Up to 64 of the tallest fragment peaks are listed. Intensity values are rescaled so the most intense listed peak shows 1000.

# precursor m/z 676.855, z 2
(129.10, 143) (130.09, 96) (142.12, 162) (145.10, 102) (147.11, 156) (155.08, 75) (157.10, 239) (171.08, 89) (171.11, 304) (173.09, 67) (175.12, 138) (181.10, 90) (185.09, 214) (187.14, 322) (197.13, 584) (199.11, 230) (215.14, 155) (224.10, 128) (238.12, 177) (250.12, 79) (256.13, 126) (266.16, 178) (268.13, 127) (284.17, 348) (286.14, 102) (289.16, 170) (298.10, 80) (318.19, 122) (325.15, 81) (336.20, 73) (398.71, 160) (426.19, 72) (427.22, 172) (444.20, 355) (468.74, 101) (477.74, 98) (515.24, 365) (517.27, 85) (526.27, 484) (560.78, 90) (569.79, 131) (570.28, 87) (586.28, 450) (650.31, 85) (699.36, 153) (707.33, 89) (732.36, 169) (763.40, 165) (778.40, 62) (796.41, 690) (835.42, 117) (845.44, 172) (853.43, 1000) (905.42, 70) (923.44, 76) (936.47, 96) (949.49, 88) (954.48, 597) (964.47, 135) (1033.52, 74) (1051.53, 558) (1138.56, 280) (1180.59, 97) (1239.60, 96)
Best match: ITSPTGPLAAC[Carbamidomethyl]HK [tentative, 50%]; else LTSPTGPLAAC[Carbamidomethyl]HK [tentative, 50%]
Mass alone cannot separate the I and L versions.
Observed mass: 1351.695 Da
Assigned peaks for the leading candidate: 129.10 [y_1-H2O], 130.09 [y_1-NH3], 147.11 [y_1], 155.08 [internal GP], 157.10 [internal SP-CO], 171.11 [internal PT-CO], 181.10 [internal PT-H2O], 185.09 [internal SP], 187.14 [a_2], 197.13 [b_2-H2O], 199.11 [internal PT], 215.14 [b_2], 238.12 [internal PTG-H2O], 256.13 [internal PTG], 266.16 [y_2-H2O], 268.13 [internal TSP-H2O], 286.14 [internal TSP], 298.10 [internal C[Carbamidomethyl]H], 398.71 [y_7++], 426.19 [y_3-H2O], 427.22 [y_8++], 444.20 [y_3], 468.74 [y_9-H2O++], 477.74 [y_9++], 515.24 [y_4], 517.27 [y_10-H2O++], 526.27 [y_10++], 560.78 [y_11-H2O++], 569.79 [y_11++], 586.28 [y_5], 650.31 [internal PLAAC[Carbamidomethyl]H], 699.36 [y_6], 796.41 [y_7], 853.43 [y_8], 936.47 [y_9-H2O], 954.48 [y_9], 1033.52 [y_10-H2O], 1051.53 [y_10], 1138.56 [y_11], 1239.60 [y_12]

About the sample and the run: Sample source (organism): Mus musculus. Experimental condition: material: prostate; treatment: untreated; time: 8 weeks. The proteins underwent trypsin digestion. Instrument = Q Exactive; fragmentation = HCD.